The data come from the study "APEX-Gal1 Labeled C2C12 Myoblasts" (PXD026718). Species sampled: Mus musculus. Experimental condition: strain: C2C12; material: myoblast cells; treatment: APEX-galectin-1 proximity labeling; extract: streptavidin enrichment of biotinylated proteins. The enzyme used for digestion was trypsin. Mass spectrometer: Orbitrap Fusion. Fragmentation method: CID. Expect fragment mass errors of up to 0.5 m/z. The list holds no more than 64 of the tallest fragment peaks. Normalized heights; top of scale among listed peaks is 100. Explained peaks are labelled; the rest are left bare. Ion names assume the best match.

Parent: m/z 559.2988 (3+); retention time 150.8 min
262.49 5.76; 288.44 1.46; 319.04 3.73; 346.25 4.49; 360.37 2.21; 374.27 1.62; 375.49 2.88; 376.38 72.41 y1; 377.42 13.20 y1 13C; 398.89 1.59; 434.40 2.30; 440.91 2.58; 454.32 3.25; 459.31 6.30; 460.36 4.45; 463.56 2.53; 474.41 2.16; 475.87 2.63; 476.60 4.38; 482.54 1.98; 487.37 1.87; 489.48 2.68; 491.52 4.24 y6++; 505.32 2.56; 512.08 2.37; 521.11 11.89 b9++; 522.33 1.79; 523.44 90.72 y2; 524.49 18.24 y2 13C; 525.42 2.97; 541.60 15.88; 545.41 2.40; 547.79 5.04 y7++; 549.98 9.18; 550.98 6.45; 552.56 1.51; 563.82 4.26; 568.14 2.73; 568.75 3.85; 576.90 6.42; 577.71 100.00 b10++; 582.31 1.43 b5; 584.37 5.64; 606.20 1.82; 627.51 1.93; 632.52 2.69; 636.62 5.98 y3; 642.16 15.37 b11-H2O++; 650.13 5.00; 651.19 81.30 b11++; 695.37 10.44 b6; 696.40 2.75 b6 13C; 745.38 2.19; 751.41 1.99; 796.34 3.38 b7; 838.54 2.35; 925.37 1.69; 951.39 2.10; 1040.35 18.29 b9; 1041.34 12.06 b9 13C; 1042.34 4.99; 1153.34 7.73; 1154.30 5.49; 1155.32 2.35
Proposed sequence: M(ox)LSSFLTEDLFK(tmt)
Est. probability: 0.99
PTMs: oxidation on M1 and a TMT 6/10/11-plex tag on K12
Chemical formula: C74[13C]4H123N14[15N]O23S
Calculated mass: 1674.8742 Da
Explained intensity: 73%
Cleavages seen: 6 of 11
Protein match: Aminopeptidase N (Anpep, P97449)
Species: Mus musculus
Neutral mass: 1674.875 Da